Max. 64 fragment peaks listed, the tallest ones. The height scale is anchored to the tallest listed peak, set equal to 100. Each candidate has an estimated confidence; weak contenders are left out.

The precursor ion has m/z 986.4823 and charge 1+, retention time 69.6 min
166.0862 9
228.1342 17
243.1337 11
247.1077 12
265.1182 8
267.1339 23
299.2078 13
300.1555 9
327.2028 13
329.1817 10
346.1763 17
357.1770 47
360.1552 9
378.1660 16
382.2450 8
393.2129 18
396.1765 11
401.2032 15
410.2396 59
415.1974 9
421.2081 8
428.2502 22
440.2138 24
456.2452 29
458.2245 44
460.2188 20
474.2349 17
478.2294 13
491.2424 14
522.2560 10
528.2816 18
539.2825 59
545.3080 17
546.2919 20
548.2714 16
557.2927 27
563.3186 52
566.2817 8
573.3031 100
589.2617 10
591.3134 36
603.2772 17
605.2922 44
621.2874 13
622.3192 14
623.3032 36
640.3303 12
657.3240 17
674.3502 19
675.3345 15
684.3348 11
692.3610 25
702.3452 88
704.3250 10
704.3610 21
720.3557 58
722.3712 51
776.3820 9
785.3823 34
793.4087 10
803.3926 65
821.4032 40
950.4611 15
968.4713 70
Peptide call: YTVGGLETF, very strong
Calculated mass: 985.4757 Da
Intensity explained: 60%
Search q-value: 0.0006
Precursor neutral mass: 985.475 Da
Peak labels: 166.0862: y1, 267.1339: y2, 396.1765: y3, 566.2817: y5, 623.3032: y6, 722.3712: y7, 265.1182: b2, 421.2081: b4, 478.2294: b5, 591.3134: b6, 720.3557: b7, 821.4032: b8, 378.1660: y3-H2O, 548.2714: y5-H2O, 605.2922: y6-H2O, 704.3610: y7-H2O, 460.2188: b5-H2O, 573.3031: b6-H2O, 702.3452: b7-H2O, 803.3926: b8-H2O, 393.2129: a4, 563.3186: a6, 692.3610: a7, 793.4087: a8, 968.4713: parent-H2O, 228.1342: int(GGL), 243.1337: int(LE), 300.1555: int(GLE), 327.2028: int(VGGL), 357.1770: int(GGLE), 401.2032: int(GLET)

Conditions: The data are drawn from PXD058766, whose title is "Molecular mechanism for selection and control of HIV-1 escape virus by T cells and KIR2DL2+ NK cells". Species listed for the study: Homo sapiens and Human immunodeficiency virus 1. The sample: strain: CD4.221-C*12:02; material: B lymphoblastoid cells; treatment: HIV-1 NL4-3 PolV472A infection; genotype: virus Pol V472A mutant; time: 3 days post infection; extract: HLA class I peptides (W6/32 immunoprecipitation); fraction: odd fraction pool. No protease was added before measurement. Measurements were performed with Q Exactive HF as the instrument.